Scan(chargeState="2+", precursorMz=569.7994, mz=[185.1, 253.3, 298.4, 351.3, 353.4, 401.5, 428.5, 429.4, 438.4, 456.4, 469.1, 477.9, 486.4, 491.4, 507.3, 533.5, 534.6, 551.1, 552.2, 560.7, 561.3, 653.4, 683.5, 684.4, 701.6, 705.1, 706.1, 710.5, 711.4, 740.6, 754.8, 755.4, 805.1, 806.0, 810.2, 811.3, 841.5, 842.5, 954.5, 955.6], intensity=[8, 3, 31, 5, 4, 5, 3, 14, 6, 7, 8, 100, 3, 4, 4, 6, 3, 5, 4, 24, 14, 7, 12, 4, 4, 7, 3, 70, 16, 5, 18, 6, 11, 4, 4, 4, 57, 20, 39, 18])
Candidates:
1) AIIMGNTSFGK | very strong, 99%
Elemental formula: C50H83N13O15S; Precursor error: -0.9 ppm; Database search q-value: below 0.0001
Ion assignments: b(2) 185.1 | b(3) 298.4 | y(3) 351.3 | a(4) 401.5 | b(4) 429.4 | y(4) 438.4 | y(9)++ 477.9 | b(5) 486.4 | parent-H2O++ 560.7 | y(6) 653.4 | b(7)-H2O 683.5 | b(7) 701.6 | y(7) 710.5 | y(7) isotope 711.4 | y(8) 841.5 | y(8) isotope 842.5 | y(9) 954.5 | y(9) isotope 955.6

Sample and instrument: The study's record names Bathymodiolus thermophilus and Bathymodiolus azoricus. Sample conditions: material: gill tissue. The protease used was trypsin. Expect fragment mass errors of up to 0.5 m/z.